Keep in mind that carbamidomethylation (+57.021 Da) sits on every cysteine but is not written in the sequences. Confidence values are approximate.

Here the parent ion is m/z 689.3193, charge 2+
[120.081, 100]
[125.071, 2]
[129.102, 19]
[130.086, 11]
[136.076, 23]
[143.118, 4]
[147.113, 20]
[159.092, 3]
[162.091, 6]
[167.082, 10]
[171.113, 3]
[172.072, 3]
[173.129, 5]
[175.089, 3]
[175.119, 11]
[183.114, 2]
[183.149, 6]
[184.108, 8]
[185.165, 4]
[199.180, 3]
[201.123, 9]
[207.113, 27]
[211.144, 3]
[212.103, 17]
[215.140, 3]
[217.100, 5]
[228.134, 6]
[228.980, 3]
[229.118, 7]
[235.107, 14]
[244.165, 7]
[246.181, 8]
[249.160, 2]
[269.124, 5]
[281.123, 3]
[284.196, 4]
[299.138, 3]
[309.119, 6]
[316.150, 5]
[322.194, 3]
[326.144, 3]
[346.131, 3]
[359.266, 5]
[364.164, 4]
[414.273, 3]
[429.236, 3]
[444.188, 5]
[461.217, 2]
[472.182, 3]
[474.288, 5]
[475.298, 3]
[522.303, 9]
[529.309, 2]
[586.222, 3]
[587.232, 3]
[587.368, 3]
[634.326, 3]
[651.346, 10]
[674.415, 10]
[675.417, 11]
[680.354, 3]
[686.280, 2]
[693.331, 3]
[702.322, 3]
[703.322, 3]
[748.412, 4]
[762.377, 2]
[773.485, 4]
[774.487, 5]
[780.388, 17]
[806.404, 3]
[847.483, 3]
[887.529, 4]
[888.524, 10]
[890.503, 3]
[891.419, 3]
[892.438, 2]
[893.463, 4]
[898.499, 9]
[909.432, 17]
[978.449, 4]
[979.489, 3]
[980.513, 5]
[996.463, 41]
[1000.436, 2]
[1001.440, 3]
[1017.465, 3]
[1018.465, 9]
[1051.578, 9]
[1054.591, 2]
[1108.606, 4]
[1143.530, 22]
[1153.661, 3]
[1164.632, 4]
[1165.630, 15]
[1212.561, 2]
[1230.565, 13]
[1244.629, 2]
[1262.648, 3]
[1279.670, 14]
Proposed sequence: FSFSEEESLFR
Certainty: 99%
Alternative assignments: nothing close
Molecular formula: C63H88N14O21
Calculated mass: 1376.6248 Da
Precursor mass error: -0.6 ppm
Explained intensity: 43%
Cleavages seen: 8 of 10
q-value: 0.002
Precursor neutral mass: 1376.624 Da
Termini: one end was not made by the enzyme
Fragment ions: {"imm(F)": 120.081, "int(SL-28)": 173.129, "y1": 175.119, "int(SL-18)": 183.114, "int(SL)": 201.123, "a2": 207.113, "b2-18": 217.100, "b2": 235.107, "b3-18": 364.164, "y4": 522.303, "y5-17": 634.326, "y5": 651.346, "y6-18": 762.377, "y6": 780.388, "y7-18": 891.419, "y7": 909.432, "y8-18": 978.449, "y8": 996.463, "y9": 1143.530, "y10-18": 1212.561, "y10": 1230.565}

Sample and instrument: Conditions of this sample: organism: Metallosphaera javensis and Candidatus Micrarchaeota ARM-1; material: whole cells; treatment: co-culture with symbiont ARM-1. Cleaved with trypsin. Mass spectrometer Orbitrap Exploris 480, fragmentation HCD.